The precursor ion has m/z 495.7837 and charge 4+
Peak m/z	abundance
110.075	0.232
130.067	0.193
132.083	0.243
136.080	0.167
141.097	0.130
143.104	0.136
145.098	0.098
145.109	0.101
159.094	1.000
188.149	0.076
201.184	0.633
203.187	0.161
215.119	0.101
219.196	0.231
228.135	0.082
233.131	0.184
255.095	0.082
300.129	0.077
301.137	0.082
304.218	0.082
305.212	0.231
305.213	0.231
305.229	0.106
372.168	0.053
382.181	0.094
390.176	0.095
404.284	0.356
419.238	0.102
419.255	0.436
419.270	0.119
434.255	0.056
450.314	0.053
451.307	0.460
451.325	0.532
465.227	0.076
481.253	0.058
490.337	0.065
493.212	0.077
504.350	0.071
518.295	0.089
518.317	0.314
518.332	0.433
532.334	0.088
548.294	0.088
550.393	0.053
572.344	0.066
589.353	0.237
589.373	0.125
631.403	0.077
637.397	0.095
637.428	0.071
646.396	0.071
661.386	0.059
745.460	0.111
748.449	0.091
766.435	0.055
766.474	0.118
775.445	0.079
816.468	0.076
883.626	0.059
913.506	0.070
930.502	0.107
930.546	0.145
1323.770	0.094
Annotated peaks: 451.325 y1 +K[+304.2054]; 550.393 y2 +V; 637.428 y3 +S; 404.284 b1 +[+304.2054]-V; 518.332 b2 +N; 631.403 b3 +I; 745.460 b4 +N; 930.546 b6 +AN; 748.449 y4-NH3; 913.506 b6-NH3; 490.337 a2; 372.168 internal ANW; 159.094 Imm-W
Plausible peptides:
1. [+304.2054]-VNINANWVQSVK[+304.2054]: 99%
Formula: C75[13C]14H146N24[15N]2O24
Calculated monoisotopic mass: 1979.1414 Da
Mass error: -18.0 ppm
Intensity explained: 30%
Stretches of unproven order: A5-N6, W7-Q9

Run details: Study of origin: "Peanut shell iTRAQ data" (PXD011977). The sample originates from Arachis hypogaea. Recorded for this sample: run type: fraction series; material: shell; extract: high-pH reversed-phase peptide fraction; itraq channels: mixed treatment conditions. Protease used: trypsin. Data were collected on TripleTOF 5600.